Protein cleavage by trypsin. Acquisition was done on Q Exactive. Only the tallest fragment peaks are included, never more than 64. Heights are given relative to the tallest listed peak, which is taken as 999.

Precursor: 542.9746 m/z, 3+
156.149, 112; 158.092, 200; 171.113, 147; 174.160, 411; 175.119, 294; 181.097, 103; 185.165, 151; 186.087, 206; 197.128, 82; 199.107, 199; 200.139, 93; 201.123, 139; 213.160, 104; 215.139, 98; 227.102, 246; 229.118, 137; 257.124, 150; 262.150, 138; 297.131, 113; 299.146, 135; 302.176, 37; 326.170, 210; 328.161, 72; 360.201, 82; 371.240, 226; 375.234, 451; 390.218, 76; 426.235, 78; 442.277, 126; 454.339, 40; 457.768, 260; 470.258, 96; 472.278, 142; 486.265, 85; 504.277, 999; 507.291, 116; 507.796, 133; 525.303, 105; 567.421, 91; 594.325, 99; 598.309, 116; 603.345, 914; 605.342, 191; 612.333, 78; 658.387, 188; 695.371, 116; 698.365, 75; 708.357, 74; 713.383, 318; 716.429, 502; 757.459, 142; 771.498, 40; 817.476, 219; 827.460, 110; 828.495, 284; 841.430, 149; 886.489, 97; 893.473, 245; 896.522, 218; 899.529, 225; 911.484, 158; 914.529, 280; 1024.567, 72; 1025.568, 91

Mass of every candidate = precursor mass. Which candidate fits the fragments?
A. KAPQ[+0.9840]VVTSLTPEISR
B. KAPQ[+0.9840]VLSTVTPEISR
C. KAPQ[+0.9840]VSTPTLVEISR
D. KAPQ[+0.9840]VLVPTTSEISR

C.

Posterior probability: 0.95
Peaks accounted for:
  175.119 y1 +R
  262.150 y2 +S
  375.234 y3 +I
  504.277 y4 +E
  603.345 y5 +V
  302.176 y5^2
  716.429 y6 +L
  817.476 y7 +T
  914.529 y8 +P
  457.768 y8^2
  200.139 b2 +KA
  426.235 b4 +PQ[+0.9840]
  525.303 b5 +V
  612.333 b6 +S
  713.383 b7 +T
  911.484 b9 +PT
  1024.567 b10 +L
  158.092 y1-NH3
  486.265 y4-H2O
  896.522 y8-H2O
  507.291 b5-H2O
  594.325 b6-H2O
  695.371 b7-H2O
  893.473 b9-H2O
  171.113 TP-CO internal
  181.097 TP-H2O internal
  185.165 LV-CO internal
  197.128 TL-H2O internal
  199.107 TP internal
  201.123 IS internal
  213.160 LV internal
  215.139 TL internal
  227.102 PQ[+0.9840] internal
  229.118 Q[+0.9840]V internal
  326.170 PQ[+0.9840]V internal
  1025.568 b10 M+1